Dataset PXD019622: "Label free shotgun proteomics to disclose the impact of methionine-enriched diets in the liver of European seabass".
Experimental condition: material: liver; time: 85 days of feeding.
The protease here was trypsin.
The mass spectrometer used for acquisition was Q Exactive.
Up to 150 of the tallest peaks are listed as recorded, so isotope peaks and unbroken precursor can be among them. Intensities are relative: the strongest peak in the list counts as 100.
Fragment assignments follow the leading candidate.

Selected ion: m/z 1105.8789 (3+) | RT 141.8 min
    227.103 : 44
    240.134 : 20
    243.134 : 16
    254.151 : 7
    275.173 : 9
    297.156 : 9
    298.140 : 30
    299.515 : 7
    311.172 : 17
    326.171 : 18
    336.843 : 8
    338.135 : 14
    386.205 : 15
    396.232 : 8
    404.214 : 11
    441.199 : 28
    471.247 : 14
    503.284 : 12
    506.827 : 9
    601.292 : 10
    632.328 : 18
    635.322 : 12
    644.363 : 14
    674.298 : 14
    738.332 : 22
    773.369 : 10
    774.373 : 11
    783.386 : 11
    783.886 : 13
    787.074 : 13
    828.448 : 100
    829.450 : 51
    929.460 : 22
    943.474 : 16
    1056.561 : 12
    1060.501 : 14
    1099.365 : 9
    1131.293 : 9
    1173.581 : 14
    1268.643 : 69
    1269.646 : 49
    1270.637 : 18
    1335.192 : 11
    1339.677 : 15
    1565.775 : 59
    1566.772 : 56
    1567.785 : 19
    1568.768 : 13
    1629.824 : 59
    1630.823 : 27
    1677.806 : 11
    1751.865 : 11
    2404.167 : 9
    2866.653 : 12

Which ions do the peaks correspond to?
y2 275.173
y3 404.214
y4 503.284
y5 632.328
y7 828.448
y8 943.474
y9 1056.561
y11 1268.643
y12 1339.677
y14 1565.775
y14++ 783.386
b6 674.298
b7 773.369
b9 929.460
b10 1060.501
b11 1173.581
y3-H2O 386.205
b3-H2O 311.172
int. EP 227.103
int. IE 243.134
int. PEA 298.140
int. PDL 326.171
int. PDLD 441.199
y14++ M+1 783.886
y7 M+1 829.450
y11 M+1 1269.646
y14 M+1 1566.772
y14 M+2 1567.785

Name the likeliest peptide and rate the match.
AEKDETVGVMIFSTIEPEAPDLDPVEVEQK
Confidence: 0.99

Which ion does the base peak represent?
m/z 828.448 corresponds to y7, i.e. the last 7 residues (PVEVEQK), charge 1+.

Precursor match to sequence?
Theoretical m/z 1105.8778; mass error +1.0 ppm.

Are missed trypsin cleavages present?
missed=1; after K3.